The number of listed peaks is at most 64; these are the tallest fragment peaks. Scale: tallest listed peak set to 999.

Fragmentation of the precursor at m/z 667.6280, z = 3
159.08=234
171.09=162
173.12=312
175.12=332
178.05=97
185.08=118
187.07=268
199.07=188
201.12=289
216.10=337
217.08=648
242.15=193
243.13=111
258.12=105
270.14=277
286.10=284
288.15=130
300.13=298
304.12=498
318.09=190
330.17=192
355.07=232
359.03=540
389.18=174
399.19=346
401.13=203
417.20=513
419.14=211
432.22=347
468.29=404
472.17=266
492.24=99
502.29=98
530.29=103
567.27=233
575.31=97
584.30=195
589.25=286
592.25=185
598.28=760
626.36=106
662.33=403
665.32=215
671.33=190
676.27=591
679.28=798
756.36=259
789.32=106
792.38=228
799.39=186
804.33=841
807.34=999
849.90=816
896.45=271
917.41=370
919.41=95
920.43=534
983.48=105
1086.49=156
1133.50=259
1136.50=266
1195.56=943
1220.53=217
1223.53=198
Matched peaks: 199.07: b2-H2O, 217.08: b2, 243.13: y2-H2O, 286.10: b3-H2O, 288.15: y5++, 318.09: int(N(deam)SD), 401.13: b4-H2O, 419.14: b4, 472.17: b5-H2O, 492.24: y9++, 575.31: y5, 598.28: y11++, 662.33: y6, 756.36: y14++, 799.39: y7, 896.45: y8, 983.48: y9, 1195.56: y11
Interpretation: TN(deam)SDATSQPDSPHSAKDEL - 95%
Chemical formula: C80H125N23O37
Intensity explained: 27%
Backbone bonds with an ion: 9 of 18
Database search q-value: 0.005

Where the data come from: Taxonomy: Musa AAB Group. Conditions of this sample: material: fruit pulp; extract: phenol extraction, ammonium acetate precipitation, tryptic digest. The protease here was trypsin. The mass spectrometer was Q Exactive.